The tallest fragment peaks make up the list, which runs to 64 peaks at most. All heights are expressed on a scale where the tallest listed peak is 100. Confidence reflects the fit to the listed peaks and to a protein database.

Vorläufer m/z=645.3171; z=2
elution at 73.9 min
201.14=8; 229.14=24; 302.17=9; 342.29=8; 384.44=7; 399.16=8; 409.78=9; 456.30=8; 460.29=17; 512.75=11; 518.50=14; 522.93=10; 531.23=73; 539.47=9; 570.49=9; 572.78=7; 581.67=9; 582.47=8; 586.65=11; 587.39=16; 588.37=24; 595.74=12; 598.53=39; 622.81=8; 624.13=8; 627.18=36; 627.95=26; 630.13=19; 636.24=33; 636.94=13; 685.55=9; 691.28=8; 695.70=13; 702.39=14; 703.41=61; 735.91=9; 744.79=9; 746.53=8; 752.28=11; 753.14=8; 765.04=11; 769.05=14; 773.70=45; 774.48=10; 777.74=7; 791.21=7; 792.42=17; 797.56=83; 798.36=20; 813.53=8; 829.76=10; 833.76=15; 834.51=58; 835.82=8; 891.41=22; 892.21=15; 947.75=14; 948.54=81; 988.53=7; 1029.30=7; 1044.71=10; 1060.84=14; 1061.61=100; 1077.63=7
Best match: VELNMDQGTFK(+8.01)
Confidence: almost certain
Lower-ranked matches: none close
Modifications: a heavy SILAC label on K11
Monoisotopic mass: 1288.6213 Da
Error: -1.3 ppm
Backbone bonds with an ion: 7 of 10
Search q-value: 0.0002
Protein: Transcription termination/antitermination protein NusA (nusA, A0A0H3K8E2)
Protein positions: 48-58
Protein's organism: Staphylococcus aureus
Precursor neutral mass: 1288.620 Da
Order taken from the database: V1-E2, G8-T9, F10-K11
Fragment assignments:
302.17 → y2
460.29 → y4
588.37 → y5
703.41 → y6
834.51 → y7
948.54 → y8
1061.61 → y9
531.23 → y9^2
229.14 → b2
342.29 → b3
456.30 → b4
587.39 → b5
702.39 → b6
988.53 → b9
201.14 → a2
636.24 → parent-H2O^2

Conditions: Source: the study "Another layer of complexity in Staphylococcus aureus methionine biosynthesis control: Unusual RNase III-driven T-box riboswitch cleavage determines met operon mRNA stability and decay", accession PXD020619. Sample organism: Staphylococcus aureus subsp. aureus str. Newman. Enzyme: trypsin. Fragmentation by CID. The fragment scans are low resolution (about ±0.5 m/z).